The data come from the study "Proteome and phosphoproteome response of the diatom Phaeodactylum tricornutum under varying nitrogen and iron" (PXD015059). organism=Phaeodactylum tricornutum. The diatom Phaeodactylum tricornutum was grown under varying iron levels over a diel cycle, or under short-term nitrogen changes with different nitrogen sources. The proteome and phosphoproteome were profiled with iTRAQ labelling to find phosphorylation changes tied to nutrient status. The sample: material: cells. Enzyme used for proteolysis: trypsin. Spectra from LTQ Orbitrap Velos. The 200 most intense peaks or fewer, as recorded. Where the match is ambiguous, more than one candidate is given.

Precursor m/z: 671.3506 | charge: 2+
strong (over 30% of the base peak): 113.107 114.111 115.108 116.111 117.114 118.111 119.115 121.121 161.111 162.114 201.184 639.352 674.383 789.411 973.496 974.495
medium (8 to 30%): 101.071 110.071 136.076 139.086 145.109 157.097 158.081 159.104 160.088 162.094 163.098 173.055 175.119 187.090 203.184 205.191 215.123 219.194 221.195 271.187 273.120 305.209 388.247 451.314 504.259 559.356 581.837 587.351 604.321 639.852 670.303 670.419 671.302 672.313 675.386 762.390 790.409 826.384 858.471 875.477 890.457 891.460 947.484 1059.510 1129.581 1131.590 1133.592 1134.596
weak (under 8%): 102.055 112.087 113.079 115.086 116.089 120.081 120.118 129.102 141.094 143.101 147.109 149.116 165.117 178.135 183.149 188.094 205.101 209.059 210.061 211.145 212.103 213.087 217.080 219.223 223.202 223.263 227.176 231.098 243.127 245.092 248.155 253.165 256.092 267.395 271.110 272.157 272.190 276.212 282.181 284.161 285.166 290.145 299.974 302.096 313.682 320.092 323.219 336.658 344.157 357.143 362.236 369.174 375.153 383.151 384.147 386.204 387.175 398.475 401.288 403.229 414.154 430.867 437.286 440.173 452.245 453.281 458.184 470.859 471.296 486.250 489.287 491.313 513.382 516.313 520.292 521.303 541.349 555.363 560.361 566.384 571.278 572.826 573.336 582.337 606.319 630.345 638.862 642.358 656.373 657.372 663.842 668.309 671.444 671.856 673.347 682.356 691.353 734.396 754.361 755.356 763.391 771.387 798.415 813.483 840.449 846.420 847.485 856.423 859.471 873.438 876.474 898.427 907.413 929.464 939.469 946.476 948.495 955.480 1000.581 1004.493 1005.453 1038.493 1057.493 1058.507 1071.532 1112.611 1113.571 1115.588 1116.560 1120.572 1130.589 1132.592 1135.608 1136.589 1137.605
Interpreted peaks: 290.145 (y2), 403.229 (y3), 516.313 (y4), 587.351 (y5), 674.383 (y6), 789.411 (y7), 890.457 (y8), 452.245 (b1), 755.356 (b4), 826.384 (b5), 939.469 (b6), 273.120 (y2-NH3), 386.204 (y3-NH3), 656.373 (y6-H2O), 873.438 (y8-NH3), 604.321 (b3-CH4SO), 691.353 (b4-CH4SO), 762.390 (b5-CH4SO), 875.477 (b6-CH4SO), 639.352 (parent-CH4SO++), 112.087 (imm R-NH3), 113.107 (reporter ion), 114.111 (reporter ion), 115.108 (reporter ion), 116.111 (reporter ion), 117.114 (reporter ion), 118.111 (reporter ion), 119.115 (reporter ion), 120.118 (reporter ion), 121.121 (reporter ion), 639.852 (parent-CH4SO++ 13C), 657.372 (y6-H2O 13C), 675.386 (y6 13C), 763.391 (b5-CH4SO 13C), 790.409 (y7 13C), 876.474 (b6-CH4SO 13C), 891.460 (y8 13C)
Putative IDs:
1. (+304.21)-M(+15.99)TDSALLRD | 99%
Modifications: an iTRAQ 8-plex tag on the N-terminus and oxidation on M1
Precursor mass error: -3.4 ppm
Share of listed intensity explained: 47%
Backbone bonds with an ion: 7 of 8
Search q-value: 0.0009
Observed mass: 1340.687 Da
Order taken from the database: R8-D9